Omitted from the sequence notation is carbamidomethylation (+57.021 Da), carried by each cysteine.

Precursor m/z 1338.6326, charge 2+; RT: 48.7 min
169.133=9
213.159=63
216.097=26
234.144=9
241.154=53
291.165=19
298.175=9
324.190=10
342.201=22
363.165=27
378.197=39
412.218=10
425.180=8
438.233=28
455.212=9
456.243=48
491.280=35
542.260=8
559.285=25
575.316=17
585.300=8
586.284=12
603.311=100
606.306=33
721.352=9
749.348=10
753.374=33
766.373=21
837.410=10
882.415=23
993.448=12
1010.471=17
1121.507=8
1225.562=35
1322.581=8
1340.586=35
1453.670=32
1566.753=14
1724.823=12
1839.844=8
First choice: (+26.02)-TITNFYADGTIIDSQQEFDLSGSK
Conf.: 0.90
Calculated mass: 2675.2603 Da
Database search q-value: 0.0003
Protein: Uncharacterized protein (Fjoh_2853, A5FFZ4)
Position in protein: 51-74
Organism: Flavobacterium johnsoniae
Peak identities: 603.311 (b5), 213.159 (a2), 241.154 (b2), 456.243 (b4), 378.197 (y4), 1225.562 (y11), 1340.586 (y12), 491.280 (y5), 753.374 (y7), 606.306 (y6), 1453.670 (y13), 438.233 (b4-H2O), 363.165 (int TNF), 216.097 (int TN), 882.415 (y8), 342.201 (b3), 766.373 (b6), 291.165 (y3), 1010.471 (y9), 575.316 (a5), 1566.753 (y14), 993.448 (y9-NH3), 586.284 (b5-NH3), 1724.823 (y16), 324.190 (b3-H2O), 837.410 (b7), 749.348 (b6-NH3), 234.144 (y2), 1839.844 (y17), 585.300 (b5-H2O), 1121.507 (y10-NH3), 425.180 (int NFY), 1322.581 (y12-H2O)

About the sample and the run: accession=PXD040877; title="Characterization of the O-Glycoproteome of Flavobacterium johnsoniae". Sample organism: Flavobacterium johnsoniae UW101. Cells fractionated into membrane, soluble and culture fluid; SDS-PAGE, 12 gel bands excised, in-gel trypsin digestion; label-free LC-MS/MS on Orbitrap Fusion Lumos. Experimental condition: strain: UW101; material: soluble fraction; extract: SDS-PAGE gel bands, trypsin digest. Proteins were cut into peptides with trypsin. Instrument for these spectra: Orbitrap Fusion Lumos.